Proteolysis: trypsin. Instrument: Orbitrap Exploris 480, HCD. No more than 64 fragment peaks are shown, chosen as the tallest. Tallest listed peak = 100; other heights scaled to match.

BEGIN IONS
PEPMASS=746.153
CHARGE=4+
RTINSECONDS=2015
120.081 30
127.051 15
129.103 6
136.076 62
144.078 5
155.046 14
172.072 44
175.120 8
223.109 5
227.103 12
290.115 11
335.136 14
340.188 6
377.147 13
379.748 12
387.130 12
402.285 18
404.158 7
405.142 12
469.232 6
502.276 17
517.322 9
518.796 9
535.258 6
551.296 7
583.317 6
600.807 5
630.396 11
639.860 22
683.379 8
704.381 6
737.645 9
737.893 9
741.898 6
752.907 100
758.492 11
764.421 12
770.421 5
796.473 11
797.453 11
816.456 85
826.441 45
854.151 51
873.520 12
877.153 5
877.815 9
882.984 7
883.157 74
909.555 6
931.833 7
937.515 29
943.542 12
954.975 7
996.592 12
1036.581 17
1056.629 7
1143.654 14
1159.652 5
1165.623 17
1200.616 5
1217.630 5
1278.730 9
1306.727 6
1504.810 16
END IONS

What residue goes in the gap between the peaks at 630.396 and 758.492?
That is a gap of 128.096, so it matches lysine (K) (residue mass 128.095).

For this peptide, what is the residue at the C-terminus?
Arginine, R.

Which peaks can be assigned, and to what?
y1 at 175.120, y3 at 402.285, y5 at 630.396, y6 at 758.492, y6 2+ at 379.748, y7 at 873.520, y8 at 1036.581, y8 2+ at 518.796, y9 at 1165.623, y9 2+ at 583.317, y10 2+ at 639.860, y11 2+ at 704.381, y12 at 1504.810, y12 2+ at 752.907, y12 3+ at 502.276, y13 2+ at 826.441, y13 3+ at 551.296, y14 2+ at 882.984, y18 3+ at 764.421, y19 3+ at 797.453, y20 3+ at 816.456, y21 3+ at 854.151, y22 3+ at 883.157, y23 3+ at 937.515, b2 at 172.072, b3 at 335.136, b5 at 535.258, b11 at 1217.630, b2-NH3 at 155.046, b4-H2O at 404.158, b4-NH3 at 405.142, b11-NH3 at 1200.616, b11-NH3 2+ at 600.807, a2 at 144.078, p-NH3 4+ at 741.898, PE internal at 227.103, PEI internal at 340.188, PEIE internal at 469.232, imm. F at 120.081, imm. Y at 136.076

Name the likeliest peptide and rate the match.
GNYSLGVREQLIFPEIEYDKIDKVR (almost certain)